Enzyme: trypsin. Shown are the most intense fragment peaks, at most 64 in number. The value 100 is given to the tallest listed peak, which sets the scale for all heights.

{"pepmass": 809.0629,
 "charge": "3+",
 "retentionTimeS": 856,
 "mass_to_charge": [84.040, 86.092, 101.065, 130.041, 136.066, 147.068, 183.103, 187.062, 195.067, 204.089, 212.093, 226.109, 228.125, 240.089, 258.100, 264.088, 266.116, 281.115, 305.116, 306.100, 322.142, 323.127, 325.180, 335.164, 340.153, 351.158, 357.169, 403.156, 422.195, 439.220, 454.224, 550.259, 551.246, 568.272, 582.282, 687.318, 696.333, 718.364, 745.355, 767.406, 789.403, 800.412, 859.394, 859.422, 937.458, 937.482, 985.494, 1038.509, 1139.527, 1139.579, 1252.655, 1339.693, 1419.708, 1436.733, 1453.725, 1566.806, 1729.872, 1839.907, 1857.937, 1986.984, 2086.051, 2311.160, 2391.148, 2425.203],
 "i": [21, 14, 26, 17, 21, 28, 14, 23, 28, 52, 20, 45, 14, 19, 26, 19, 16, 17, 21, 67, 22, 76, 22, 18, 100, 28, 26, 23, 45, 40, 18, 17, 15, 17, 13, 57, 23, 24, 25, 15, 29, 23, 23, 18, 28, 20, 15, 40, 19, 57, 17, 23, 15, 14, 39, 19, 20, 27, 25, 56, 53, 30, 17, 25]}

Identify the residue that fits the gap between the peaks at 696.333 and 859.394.
The spacing comes out at 163.061. That corresponds to tyrosine (Y), residue mass 163.063.

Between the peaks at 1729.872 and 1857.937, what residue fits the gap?
The spacing of 128.065 matches glutamine (Q), whose residue mass is 128.059.

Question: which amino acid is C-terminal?
Q, glutamine.

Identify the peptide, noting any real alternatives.
NPQVEQYLNSLTTHLHQAFGQ, 99%

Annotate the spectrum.
687.318 -> y6 | 1139.579 -> y10 | 1986.984 -> y17 | 2086.051 -> y18 | 1038.509 -> y9 | 1453.725 -> y13 | 2311.160 -> y20 | 937.458 -> y8 | 1839.907 -> y16-H2O | 2425.203 -> precursor | 1857.937 -> y16 | 745.355 -> int PQVEQY | 718.364 -> y13-H2O^2+ | 859.394 -> b7 | 1339.693 -> y12 | 696.333 -> b6 | 800.412 -> y7 | 1729.872 -> y15 | 1566.806 -> y14 | 550.259 -> y5 | 568.272 -> b5 | 1252.655 -> y11 | 551.246 -> b5-NH3

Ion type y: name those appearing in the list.
y5, y6, y7, y8, y9, y10, y11, y12, y13, y14, y15, y16, y17, y18 and y20.

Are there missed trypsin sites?
Zero missed sites.